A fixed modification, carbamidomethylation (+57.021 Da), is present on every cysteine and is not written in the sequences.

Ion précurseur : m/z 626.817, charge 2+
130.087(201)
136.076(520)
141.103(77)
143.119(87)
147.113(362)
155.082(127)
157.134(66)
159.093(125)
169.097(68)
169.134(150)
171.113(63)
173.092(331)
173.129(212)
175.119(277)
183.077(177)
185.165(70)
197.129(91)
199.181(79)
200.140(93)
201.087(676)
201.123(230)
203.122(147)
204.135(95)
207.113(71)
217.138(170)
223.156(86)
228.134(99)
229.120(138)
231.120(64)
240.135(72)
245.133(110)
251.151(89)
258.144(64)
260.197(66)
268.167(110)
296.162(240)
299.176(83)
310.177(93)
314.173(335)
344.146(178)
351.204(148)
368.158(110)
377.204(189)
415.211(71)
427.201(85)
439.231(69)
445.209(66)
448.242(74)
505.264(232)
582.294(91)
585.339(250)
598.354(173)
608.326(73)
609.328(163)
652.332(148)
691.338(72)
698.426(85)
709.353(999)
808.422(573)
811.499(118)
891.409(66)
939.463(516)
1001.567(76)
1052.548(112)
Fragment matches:
130.09  y1-NH3
147.11  y1
173.09  a2
183.08  b2-H2O
201.09  b2
217.14  int(IM-CO)
245.13  int(IM)
258.14  y2-H2O
296.16  b3-H2O
314.17  b3
377.20  y3
427.20  b4-H2O
445.21  b4
448.24  y4
505.26  y5
652.33  y6
691.34  y7-H2O
709.35  y7
808.42  y8
939.46  y9
1052.55  y10
Putative IDs:
1) EAIMVGFGATEK (confidence 0.99)
Molecular formula: C55H89N13O18S
Monoisotopic mass: 1251.6169 Da
Bond coverage: 9 of 11
Measured neutral mass: 1251.619 Da
Stretches of unproven order: E1-A2, T10-E11

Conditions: Source species: Bombyx mori. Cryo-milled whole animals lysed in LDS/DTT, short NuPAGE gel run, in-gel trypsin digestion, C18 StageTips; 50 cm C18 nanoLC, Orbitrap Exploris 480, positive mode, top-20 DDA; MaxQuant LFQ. Conditions of this sample: material: whole animal; time: pupa, day 3 post-pupation; stage: pupa. Cleaved with trypsin. Acquisition details: instrument Orbitrap Exploris 480, fragmentation HCD.